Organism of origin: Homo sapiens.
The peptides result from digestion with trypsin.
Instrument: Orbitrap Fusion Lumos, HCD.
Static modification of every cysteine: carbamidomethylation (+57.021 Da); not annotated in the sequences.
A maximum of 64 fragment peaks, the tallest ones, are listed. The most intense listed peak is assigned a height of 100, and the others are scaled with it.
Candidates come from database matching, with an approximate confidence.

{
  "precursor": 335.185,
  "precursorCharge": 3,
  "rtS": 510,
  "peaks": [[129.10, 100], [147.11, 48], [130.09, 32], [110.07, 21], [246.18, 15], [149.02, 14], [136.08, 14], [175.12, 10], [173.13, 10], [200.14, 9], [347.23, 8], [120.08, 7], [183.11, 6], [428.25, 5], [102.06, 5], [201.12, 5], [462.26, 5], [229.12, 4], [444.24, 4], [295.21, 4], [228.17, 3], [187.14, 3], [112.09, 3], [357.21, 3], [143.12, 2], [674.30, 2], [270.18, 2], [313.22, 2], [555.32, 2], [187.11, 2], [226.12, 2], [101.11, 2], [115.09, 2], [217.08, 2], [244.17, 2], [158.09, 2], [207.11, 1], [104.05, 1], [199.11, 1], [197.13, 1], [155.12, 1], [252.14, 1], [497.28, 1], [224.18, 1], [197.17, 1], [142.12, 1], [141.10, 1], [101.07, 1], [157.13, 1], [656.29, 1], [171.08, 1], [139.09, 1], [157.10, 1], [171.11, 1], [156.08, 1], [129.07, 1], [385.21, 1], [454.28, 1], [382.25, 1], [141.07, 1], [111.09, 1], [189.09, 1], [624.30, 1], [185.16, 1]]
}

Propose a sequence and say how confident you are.
- AKLDNDTVK (prob. 99%)

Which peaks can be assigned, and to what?
immonium K 101.11
y1-H2O 129.10
y1-NH3 130.09
y1 147.11
b2-NH3 183.11
b2 200.14
y2-H2O 228.17
y2 246.18
b3-H2O 295.21
b3 313.22
y3 347.23
int(KLD) 357.21
b4 428.25
y4-H2O 444.24
y4 462.26
y6-NH3 674.30